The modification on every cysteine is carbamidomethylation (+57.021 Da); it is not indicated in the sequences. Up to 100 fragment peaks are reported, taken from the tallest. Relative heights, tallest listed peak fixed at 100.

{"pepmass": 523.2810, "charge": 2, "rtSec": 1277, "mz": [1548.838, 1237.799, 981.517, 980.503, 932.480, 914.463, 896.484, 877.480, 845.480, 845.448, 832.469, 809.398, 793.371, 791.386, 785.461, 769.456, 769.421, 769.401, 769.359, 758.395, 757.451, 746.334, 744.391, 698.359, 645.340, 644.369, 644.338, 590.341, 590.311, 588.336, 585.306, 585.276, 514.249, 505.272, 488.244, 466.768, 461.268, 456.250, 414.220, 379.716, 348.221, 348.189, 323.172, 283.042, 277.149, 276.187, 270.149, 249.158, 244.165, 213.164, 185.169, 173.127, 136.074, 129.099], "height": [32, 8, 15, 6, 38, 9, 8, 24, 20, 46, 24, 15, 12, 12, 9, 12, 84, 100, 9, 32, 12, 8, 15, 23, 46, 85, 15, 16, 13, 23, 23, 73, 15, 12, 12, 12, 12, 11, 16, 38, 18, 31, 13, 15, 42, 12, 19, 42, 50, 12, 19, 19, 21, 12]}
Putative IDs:
1. IYALPEDPK (prob. 0.99)
Modified residues: none
Theoretical neutral mass: 1044.5492 Da
Precursor mass error: -1.6 ppm
Cleavages seen: 6 of 8
Measured neutral mass: 1044.547 Da
Residues whose order the peaks leave open: E6-D7, P8-K9
Assigned peaks:
y1-H2O	129.10
Y immonium	136.07
y2	244.17
a2	249.16
b2	277.15
b3	348.19
b4	461.27
y4	488.24
y5	585.28
y6	698.36
y7	769.40
y8-H2O	914.46
y8	932.48

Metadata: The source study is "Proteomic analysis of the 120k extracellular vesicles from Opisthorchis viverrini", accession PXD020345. Organism of origin: Opisthorchis viverrini. Recorded for this sample: material: 120k extracellular vesicles from adult worm excretory/secretory products; medium: RPMI 1640 with 1% glucose; extract: intravesicular cargo proteins (sonication release); fraction: gel slice 3. Protease for the digest: trypsin. The mass spectrometer was TripleTOF 6600.